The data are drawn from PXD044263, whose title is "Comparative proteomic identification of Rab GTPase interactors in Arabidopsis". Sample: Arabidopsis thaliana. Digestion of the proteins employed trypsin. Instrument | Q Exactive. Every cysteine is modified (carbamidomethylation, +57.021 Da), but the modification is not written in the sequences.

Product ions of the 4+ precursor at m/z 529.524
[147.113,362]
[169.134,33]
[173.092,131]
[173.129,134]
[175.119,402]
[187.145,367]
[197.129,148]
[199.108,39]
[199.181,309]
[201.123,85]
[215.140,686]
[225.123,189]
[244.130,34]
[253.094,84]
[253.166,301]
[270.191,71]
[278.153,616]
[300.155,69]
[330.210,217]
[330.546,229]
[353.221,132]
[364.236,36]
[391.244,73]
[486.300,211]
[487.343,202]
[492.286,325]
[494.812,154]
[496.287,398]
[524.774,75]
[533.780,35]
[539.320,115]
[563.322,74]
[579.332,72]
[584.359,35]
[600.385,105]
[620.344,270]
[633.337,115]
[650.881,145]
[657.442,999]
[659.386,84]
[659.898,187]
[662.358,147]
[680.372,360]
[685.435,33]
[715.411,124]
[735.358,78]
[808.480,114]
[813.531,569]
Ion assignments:
| m/z | ion |
|---|---|
| 147.113 | y1 +K |
| 278.153 | y2 +M |
| 492.286 | y4 +TI |
| 563.322 | y5 +A |
| 620.344 | y6 +G |
| 364.236 | b3 +LIH |
| 533.780 | b10^2 |
| 524.774 | b10-18^2 |
| 199.181 | a2 |
| 244.130 | internal GSV |
Potential peptides:
1. LIHDDKGSVTISNDGATIMK, 0.90
Formula: C89H151N25O32S
Monoisotopic mass: 2114.0678 Da
Matched intensity: 22%
Backbone bonds with an ion: 7 of 19
Protein: T-complex protein 1 subunit eta (CCT7, Q9SF16)
Taxon: Arabidopsis thaliana
Measured neutral mass: 2114.067 Da
Order taken from the database: L1-H3, D4-T10, I11-D14, T17-I18